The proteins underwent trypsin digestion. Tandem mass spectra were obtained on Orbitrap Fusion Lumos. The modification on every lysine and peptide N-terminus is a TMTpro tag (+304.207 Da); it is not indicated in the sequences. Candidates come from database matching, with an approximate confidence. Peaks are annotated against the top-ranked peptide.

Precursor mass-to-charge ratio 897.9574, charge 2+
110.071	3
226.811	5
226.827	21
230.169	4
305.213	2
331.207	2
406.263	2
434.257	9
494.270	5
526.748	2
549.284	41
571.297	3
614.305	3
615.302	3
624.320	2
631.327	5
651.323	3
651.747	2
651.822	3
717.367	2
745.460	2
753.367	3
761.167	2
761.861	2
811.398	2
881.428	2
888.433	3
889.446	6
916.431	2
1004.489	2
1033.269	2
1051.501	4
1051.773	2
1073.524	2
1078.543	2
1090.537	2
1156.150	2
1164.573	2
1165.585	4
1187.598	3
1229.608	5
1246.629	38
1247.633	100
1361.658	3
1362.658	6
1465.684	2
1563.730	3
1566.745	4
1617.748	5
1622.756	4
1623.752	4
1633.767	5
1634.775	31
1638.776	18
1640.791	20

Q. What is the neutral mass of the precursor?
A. Computed: 1793.900 Da. Method: (m/z − 1.00728) × 2.

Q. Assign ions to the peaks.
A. y3 +GVR = 331.207, y4 +Y = 494.270, y5 +H = 631.327, y9 = 1078.543, y11 +PA = 1246.629, y12 +D = 1361.658, b1 +E = 434.257, b2 +D = 549.284, b4 +PA = 717.367, b6 +GN = 888.433, b7 +Y = 1051.501, b8 +I = 1164.573, b9^2 +H = 651.323, y5-NH3 = 614.305, y8-NH3 = 1004.489, y11-NH3 = 1229.608, y11-NH3^2 = 615.302, a1 = 406.263, precursor-NH3^2 = 889.446, imm. H = 110.071, cleaved tag = 305.213, b9^2 13C = 651.822

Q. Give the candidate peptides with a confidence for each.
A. EDPAGNYIHYGVR, secure, 99%

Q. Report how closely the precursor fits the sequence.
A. The theoretical m/z is 897.9583, which gives an error of -1.1 ppm.

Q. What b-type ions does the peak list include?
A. b1, b2, b4, b6, b7, b8 and b9.